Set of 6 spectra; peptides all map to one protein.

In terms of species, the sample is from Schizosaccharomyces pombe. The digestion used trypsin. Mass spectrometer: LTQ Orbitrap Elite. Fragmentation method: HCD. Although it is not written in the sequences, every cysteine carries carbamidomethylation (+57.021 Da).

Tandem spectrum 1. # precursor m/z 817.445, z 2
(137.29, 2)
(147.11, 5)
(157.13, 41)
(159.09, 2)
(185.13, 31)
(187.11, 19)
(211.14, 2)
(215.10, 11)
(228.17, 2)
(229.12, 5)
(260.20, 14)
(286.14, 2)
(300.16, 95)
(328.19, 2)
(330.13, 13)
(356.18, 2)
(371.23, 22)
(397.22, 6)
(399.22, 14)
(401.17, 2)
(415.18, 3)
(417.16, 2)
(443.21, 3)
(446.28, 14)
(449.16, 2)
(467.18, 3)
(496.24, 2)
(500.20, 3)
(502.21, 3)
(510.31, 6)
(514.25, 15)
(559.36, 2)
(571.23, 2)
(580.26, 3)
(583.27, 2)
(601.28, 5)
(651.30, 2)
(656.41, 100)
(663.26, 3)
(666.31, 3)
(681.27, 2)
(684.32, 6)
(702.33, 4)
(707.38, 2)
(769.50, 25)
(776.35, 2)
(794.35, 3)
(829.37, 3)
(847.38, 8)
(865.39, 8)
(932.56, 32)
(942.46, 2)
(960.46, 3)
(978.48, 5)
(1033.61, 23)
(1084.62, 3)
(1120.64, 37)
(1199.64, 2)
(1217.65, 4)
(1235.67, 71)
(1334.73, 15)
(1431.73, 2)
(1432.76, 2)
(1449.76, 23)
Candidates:
  ALDVDSTYIPLWLK [99%]
Fragment ions:
  656.41 y5
  300.16 b3
  1235.67 y10
  157.13 a2
  1120.64 y9
  932.56 y7
  185.13 b2
  769.50 y6
  1449.76 y12
  1033.61 y8
  371.23 a4
  187.11 int DV-CO
  1334.73 y11
  514.25 b5
  399.22 b4
  446.28 y3
  260.20 y2
  330.13 int DVD
  215.10 int DV
  865.39 b8
  847.38 b8-H2O
  397.22 int PLW
  510.31 int IPLW
  684.32 b7-H2O
  147.11 y1
  601.28 b6
  229.12 int LD
  978.48 b9
  702.33 b7
  1217.65 y10-H2O
  443.21 int LDVD
  467.18 int DSTY
  960.46 b9-H2O
  559.36 y4
  328.19 int LDV
  583.27 b6-H2O
  159.09 immonium W
  496.24 b5-H2O
  417.16 int DVDS
  211.14 int IP

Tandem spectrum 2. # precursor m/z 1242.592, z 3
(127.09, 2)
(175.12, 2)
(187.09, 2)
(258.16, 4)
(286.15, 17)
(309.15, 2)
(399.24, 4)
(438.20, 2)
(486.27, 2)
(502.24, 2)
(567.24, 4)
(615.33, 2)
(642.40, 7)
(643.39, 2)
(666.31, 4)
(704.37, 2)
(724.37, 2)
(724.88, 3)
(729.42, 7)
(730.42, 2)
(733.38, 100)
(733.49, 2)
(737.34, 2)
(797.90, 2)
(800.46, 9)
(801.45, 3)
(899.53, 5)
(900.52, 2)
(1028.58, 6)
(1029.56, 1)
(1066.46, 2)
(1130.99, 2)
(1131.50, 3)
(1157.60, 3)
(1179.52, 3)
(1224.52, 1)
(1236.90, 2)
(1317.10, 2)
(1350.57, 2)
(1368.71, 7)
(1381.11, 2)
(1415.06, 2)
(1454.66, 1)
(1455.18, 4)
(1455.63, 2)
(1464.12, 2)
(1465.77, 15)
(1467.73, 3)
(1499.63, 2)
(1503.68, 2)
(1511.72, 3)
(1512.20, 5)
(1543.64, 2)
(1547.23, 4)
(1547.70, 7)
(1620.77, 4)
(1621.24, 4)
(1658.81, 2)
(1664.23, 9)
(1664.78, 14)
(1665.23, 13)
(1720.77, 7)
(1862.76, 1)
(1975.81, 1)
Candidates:
  VWISFANFEIAHLEDDDEEPPNEEVASPTAVVR [99%]
Fragment ions:
  733.38 y14++
  286.15 b2
  1465.77 y14
  800.46 y8
  729.42 y7
  642.40 y6
  1368.71 y13
  1028.58 y10
  899.53 y9
  399.24 b3
  1620.77 y29++
  1547.23 y28++
  567.24 int PPNEE
  258.16 a2
  666.31 int PPNEEV
  1131.50 b19++ isotope
  1511.72 y27++
  1179.52 b20++
  724.88 y14-NH3++
  1157.60 y11
  486.27 b4
  438.20 int EPPN
  797.90 y15++
  615.33 b5-H2O
  1066.46 b18++
  1130.99 b19++
  175.12 y1
  724.37 y14-H2O++
  704.37 b6
  1236.90 parent-NH3+++
  309.15 int PPN
  1454.66 y26++

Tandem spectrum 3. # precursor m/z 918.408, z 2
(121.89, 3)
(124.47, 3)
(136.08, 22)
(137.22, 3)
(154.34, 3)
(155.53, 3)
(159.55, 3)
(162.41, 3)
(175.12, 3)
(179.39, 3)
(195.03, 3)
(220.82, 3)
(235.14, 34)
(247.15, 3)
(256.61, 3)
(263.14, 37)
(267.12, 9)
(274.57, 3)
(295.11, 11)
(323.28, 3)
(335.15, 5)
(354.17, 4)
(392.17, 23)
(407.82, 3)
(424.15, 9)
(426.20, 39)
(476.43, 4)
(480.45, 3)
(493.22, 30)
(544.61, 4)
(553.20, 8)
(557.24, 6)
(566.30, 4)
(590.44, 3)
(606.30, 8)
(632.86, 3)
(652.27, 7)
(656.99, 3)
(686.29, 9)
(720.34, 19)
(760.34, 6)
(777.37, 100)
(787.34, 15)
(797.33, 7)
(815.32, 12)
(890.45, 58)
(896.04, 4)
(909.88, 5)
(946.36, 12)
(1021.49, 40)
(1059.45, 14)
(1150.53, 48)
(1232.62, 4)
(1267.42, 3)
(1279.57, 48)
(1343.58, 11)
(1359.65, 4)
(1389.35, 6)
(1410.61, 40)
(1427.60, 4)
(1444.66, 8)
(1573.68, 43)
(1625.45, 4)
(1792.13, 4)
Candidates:
  YVYMEEMLGNITGCR [99%]
Fragment ions:
  777.37 y7
  890.45 y8
  1279.57 y11
  1150.53 y10
  1573.68 y13
  1410.61 y12
  1021.49 y9
  426.20 b3
  263.14 b2
  235.14 a2
  493.22 y4
  392.17 y3
  136.08 immonium Y
  720.34 y6
  787.34 y13++
  1059.45 b8
  946.36 b7
  815.32 b6
  1343.58 b11
  295.11 int YM
  686.29 b5
  424.15 int YME
  267.12 int YM-CO
  606.30 y5
  553.20 int YMEE
  1444.66 b12
  797.33 b6-H2O
  760.34 y7-NH3
  557.24 b4
  335.15 y2
  1427.60 b12-NH3
  175.12 y1

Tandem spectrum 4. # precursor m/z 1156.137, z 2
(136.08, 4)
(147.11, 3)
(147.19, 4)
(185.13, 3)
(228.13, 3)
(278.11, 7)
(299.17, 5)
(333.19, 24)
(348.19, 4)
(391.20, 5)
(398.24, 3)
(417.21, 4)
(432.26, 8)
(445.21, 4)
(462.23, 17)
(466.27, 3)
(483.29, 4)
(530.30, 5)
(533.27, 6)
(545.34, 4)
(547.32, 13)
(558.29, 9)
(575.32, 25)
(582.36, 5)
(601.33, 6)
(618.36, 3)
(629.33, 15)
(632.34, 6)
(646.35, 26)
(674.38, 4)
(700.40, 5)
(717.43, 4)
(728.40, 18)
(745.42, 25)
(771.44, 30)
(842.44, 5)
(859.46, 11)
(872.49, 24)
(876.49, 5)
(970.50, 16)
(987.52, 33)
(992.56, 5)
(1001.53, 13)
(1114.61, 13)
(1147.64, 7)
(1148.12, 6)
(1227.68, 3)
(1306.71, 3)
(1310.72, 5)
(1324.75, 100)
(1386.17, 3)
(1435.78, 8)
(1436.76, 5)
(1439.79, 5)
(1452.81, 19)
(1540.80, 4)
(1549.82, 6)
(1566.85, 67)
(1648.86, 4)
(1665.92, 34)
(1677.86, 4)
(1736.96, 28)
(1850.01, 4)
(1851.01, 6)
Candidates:
  ALYNLAVNQPILETPELVWK [99%]
Fragment ions:
  1324.75 y11
  1566.85 y13
  1665.92 y14
  987.52 b9
  771.44 y6
  1736.96 y15
  646.35 b6
  745.42 b7
  575.32 b5
  333.19 y2
  872.49 y7
  1452.81 y12
  728.40 b7-NH3
  462.23 b4
  970.50 b9-NH3
  629.33 b6-NH3
  1114.61 y9
  547.32 a5
  1001.53 y8
  859.46 b8
  558.29 b5-NH3
  432.26 y3
  1435.78 y12-NH3
  1147.64 parent-NH3++
  278.11 int YN
  1549.82 y13-NH3
  842.44 b8-NH3
  299.17 int NLA
  391.20 int LYN
  1439.79 b13
  717.43 a7
  348.19 b3
  445.21 b4-NH3
  545.34 y4
  136.08 immonium Y
  674.38 y5
  618.36 a6
  147.11 y1
  398.24 int NLAV
  185.13 b2
  228.13 int NL

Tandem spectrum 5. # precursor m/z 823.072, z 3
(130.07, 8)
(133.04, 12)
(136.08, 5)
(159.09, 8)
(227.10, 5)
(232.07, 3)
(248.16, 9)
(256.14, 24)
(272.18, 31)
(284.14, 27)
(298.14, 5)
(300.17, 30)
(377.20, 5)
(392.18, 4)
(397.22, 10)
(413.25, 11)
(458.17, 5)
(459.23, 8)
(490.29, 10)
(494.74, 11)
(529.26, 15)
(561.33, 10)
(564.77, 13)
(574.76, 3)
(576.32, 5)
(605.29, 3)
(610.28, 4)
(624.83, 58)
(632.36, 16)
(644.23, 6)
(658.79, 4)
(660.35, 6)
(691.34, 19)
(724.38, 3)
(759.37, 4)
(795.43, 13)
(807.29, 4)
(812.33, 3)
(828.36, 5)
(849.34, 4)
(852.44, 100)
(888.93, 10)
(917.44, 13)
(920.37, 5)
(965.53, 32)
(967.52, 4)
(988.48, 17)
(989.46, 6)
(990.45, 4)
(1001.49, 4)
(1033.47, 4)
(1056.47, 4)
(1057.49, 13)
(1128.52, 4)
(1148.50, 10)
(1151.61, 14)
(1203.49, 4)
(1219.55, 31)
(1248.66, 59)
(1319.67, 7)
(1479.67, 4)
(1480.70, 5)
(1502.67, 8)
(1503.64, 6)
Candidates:
  WILYDPEACAPWLGYAALETK [99%]
Fragment ions:
  852.44 y8
  1248.66 y11
  624.83 y11++
  965.53 y9
  1219.55 b10
  272.18 a2
  300.17 b2
  284.14 int PW
  256.14 int PW-CO
  691.34 b5
  988.48 b8
  632.36 y6
  1151.61 y10
  795.43 y7
  917.44 b7
  133.04 immonium C(cam)
  413.25 b3
  397.22 int PWL
  561.33 y5
  1148.50 b9
  490.29 y4
  888.93 y16++
  248.16 y2
  159.09 immonium W
  1502.67 b12
  660.35 y12++
  377.20 y3
  576.32 b4
  136.08 immonium Y
  298.14 int PEA
  458.17 int PEAC
  227.10 int PE
  392.18 int LYD
  232.07 int AC

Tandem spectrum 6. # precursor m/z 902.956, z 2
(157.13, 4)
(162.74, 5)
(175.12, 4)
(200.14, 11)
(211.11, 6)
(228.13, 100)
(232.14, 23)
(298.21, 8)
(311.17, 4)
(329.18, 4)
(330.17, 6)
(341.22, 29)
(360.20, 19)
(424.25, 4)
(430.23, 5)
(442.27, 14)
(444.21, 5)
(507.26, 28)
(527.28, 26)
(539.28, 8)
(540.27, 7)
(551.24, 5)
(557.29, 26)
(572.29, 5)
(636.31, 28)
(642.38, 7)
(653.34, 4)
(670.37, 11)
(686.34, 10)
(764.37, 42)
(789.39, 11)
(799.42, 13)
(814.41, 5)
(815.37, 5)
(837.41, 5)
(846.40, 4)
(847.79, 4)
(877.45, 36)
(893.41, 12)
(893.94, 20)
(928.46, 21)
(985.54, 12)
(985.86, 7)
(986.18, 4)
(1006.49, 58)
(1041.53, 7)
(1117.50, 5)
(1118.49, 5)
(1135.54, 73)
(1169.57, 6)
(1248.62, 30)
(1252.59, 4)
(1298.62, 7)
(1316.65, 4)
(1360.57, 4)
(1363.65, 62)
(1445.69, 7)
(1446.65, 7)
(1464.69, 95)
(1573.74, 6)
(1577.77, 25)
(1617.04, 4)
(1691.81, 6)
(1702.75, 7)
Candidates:
  INITDLEELQEFQGR [99%]
Fragment ions:
  228.13 b2
  1464.69 y12
  1135.54 y9
  1363.65 y11
  1006.49 y8
  764.37 y6
  877.45 y7
  1248.62 y10
  341.22 b3
  636.31 y5
  507.26 y4
  557.29 b5
  1577.77 y13
  232.14 y2
  928.46 b8
  893.94 parent-H2O++
  360.20 y3
  442.27 b4
  799.42 b7
  670.37 b6
  200.14 a2
  789.39 y13++
  539.28 b5-H2O
  540.27 b5-NH3
  1041.53 b9
  642.38 a6
  330.17 int ITD
  1691.81 y14
  211.11 b2-NH3
  444.21 int NITD
  837.41 y14-H2O++
  430.23 y7-H2O++
  175.12 y1
  846.40 y14++
  329.18 int NIT
  311.17 int NIT-H2O
  424.25 b4-H2O

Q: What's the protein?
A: Pre-mRNA-splicing factor cwf4 (cwf4, P87312).

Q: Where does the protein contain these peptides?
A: INITDLEELQEFQGR (40-54), ALDVDSTYIPLWLK (96-109), YVYMEEMLGNITGCR (144-158), WILYDPEACAPWLGYAALETK (460-480), ALYNLAVNQPILETPELVWK (489-508), VWISFANFEIAHLEDDDEEPPNEEVASPTAVVR (539-571).

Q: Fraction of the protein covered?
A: Sequence coverage is 18% (118 of 674 residues).